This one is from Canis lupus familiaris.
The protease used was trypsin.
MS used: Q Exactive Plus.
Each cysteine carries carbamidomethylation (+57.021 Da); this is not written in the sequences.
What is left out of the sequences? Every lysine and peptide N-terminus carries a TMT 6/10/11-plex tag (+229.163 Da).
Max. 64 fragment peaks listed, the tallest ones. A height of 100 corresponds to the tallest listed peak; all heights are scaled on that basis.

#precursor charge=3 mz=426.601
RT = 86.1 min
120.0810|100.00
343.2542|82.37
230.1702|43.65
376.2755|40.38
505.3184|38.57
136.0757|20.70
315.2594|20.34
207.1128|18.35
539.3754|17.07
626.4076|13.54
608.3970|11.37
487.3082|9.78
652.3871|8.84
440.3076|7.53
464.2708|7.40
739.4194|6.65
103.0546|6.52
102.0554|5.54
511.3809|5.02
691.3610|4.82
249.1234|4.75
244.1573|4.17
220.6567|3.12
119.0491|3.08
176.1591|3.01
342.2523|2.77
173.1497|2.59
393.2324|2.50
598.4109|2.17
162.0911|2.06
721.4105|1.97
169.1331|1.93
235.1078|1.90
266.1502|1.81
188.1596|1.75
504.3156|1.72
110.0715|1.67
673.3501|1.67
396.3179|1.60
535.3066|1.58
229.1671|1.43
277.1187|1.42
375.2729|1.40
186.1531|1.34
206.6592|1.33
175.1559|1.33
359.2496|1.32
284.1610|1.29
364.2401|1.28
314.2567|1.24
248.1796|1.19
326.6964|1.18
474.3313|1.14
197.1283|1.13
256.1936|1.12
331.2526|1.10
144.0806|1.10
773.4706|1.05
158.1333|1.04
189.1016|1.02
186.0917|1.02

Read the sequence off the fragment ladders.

Taking the precursor at m/z 426.601 with its charge of 3+, we get a neutral mass of 1276.781 Da.

With water plus a proton (19.018) as the starting point, the y ladder from the C-terminus reads:
y1 376.2755: +357.2577 = K(+229.16)
y2 505.3184: +129.0429 = E
y3 652.3871: +147.0687 = F
y4 739.4194: +87.0323 = S
Last y -> MH+ (whole peptide): 538.37 = a stretch of undetermined residues

Reading the b ions from the N-terminus, with a proton (1.007) as the start:
b1 343.2542: +342.2469 = L/I with the terminal +229.16
b2 440.3076: +97.0534 = P
b3 539.3754: +99.0678 = V
b4 626.4076: +87.0322 = S
b5 773.4706: +147.0630 = F
Spacing between the final b ion and MH+ minus water: 486.31 = tentatively E + K(+229.16), order unknown

The peptide matched here is IPVSFEK; its mass is calculated as 1276.780 Da. Note that the steps do not separate L from I.

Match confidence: high
Annotation: y1 (376.2755), y2 (505.3184), y3 (652.3871), y3 2+ (326.6964), y4 (739.4194), b1 (343.2542), b2 (440.3076), b3 (539.3754), b4 (626.4076), b5 (773.4706), y1-NH3 (359.2496), y2-H2O (487.3082), y2-H2O 2+ (244.1573), y4-H2O (721.4105), b4-H2O (608.3970), a1 (315.2594), a3 (511.3809), a4 (598.4109), int. PV-CO (169.1331), int. PV (197.1283), int. SF-CO (207.1128), int. SF (235.1078), int. FE-CO (249.1234), int. PVS-H2O (266.1502), int. FE (277.1187), int. PVS (284.1610), immonium E (102.0554), immonium F (120.0810), intact tag (230.1702)